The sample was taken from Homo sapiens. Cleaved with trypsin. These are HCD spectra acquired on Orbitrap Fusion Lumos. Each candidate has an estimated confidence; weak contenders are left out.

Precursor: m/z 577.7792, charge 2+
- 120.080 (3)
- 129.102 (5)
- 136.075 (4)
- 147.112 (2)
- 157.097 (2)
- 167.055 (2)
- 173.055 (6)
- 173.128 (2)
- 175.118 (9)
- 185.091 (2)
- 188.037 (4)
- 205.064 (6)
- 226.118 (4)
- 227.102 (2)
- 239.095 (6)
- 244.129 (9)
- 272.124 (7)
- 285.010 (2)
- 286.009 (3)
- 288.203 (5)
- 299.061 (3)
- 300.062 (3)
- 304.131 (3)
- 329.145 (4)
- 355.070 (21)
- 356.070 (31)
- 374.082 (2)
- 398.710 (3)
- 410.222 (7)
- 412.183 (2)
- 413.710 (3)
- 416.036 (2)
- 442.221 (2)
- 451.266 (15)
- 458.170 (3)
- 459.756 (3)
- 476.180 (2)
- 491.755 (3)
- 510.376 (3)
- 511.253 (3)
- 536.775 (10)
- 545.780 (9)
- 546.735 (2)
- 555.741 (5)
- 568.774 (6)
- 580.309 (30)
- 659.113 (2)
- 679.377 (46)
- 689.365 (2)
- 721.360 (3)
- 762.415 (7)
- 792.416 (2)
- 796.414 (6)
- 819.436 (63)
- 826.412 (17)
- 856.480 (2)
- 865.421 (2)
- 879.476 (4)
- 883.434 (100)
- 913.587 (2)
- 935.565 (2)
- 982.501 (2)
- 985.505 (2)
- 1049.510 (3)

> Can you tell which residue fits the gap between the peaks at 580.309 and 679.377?
The gap amounts to 99.068; the matching residue is valine (V) at residue mass 99.068.

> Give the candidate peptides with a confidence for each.
DGVGM(ox)VEYLR - 0.99

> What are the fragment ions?
m/z 175.118: y1+ +R
m/z 288.203: y2+ +L
m/z 451.266: y3+ +Y
m/z 580.309: y4+ +E
m/z 679.377: y5+ +V
m/z 826.412: y6+ +M(ox)
m/z 413.710: y6++
m/z 883.434: y7+ +G
m/z 442.221: y7++
m/z 982.501: y8+ +V
m/z 491.755: y8++
m/z 173.055: b2+ +DG
m/z 272.124: b3+ +V
m/z 329.145: b4+ +G
m/z 476.180: b5+ +M(ox)
m/z 762.415: y6-CH4SO+
m/z 819.436: y7-CH4SO+
m/z 865.421: y7-H2O+
m/z 410.222: y7-CH4SO++
m/z 459.756: y8-CH4SO++
m/z 412.183: b5-CH4SO+
m/z 458.170: b5-H2O+
m/z 511.253: b6-CH4SO+
m/z 244.129: a3+
m/z 545.780: precursor-CH4SO++
m/z 568.774: precursor-H2O++
m/z 129.102: int GV-CO
m/z 157.097: int GV
m/z 205.064: int GM(ox)
m/z 304.131: int VGM(ox)
m/z 136.075: immonium Y

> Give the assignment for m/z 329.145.
Peak at m/z 329.145, assigned b4+: the first 4 residues (DGVG), charge 1+.